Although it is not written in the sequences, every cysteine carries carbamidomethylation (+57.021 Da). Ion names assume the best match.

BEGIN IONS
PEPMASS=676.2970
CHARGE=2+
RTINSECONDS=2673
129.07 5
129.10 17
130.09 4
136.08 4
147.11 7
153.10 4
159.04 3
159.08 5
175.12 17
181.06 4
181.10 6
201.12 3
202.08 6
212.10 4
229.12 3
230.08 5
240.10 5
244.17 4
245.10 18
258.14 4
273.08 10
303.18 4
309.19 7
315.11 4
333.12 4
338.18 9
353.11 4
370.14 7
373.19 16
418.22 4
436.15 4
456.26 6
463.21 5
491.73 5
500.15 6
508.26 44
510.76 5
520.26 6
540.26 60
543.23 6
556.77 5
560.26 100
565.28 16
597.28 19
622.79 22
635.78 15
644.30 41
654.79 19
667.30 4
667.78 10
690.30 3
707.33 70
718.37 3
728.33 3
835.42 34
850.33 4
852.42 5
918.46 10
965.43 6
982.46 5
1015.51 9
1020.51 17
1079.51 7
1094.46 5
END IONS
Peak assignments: b1 = 159.04 | y1 = 175.12 | int(NP) = 212.10 | int(PM(ox)) = 245.10 | b2 = 273.08 | y2 = 303.18 | b3-NH3 = 353.11 | b3 = 370.14 | int(PM(ox)K) = 373.19 | y6++ = 418.22 | y3 = 463.21 | y7++ = 491.73 | b4-NH3 = 500.15 | y8-CH4SO++ = 508.26 | int(PM(ox)KF) = 520.26 | y8++ = 540.26 | y4-NH3 = 543.23 | y4 = 560.26 | y9-CH4SO++ = 565.28 | y9++ = 597.28 | precursor-CH4SO++ = 644.30 | precursor-NH3++ = 667.78 | y5-NH3 = 690.30 | y5 = 707.33 | b6-CH4SO = 728.33 | y6 = 835.42 | y7-CH4SO = 918.46 | y7-NH3 = 965.43 | y7 = 982.46 | y8-CH4SO = 1015.51 | y8 = 1079.51
Assignment: (carb)-DNPM(ox)KFPCQR, high, 85%; something unlisted, very low, 15%
Mods: carbamylation on the N-terminus and oxidation on M4
Formula: C55H86N18O18S2
Monoisotopic mass: 1350.5809 Da
Mass error: -1.1 ppm
Bond coverage: 9 of 9
Species: Bos taurus
Residues whose order the peaks leave open: none

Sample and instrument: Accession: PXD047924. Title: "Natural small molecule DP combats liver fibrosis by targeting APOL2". Sampled organism(s): Homo sapiens. The sample: strain: LX-2; material: hepatic stellate cells (live-cell labeling); comparison: 20 µM DP-PT probe versus 20 µM DP-PT probe plus 100 µM DP. Digestion: trypsin. Instrument used: Q Exactive. Fragmentation used: HCD.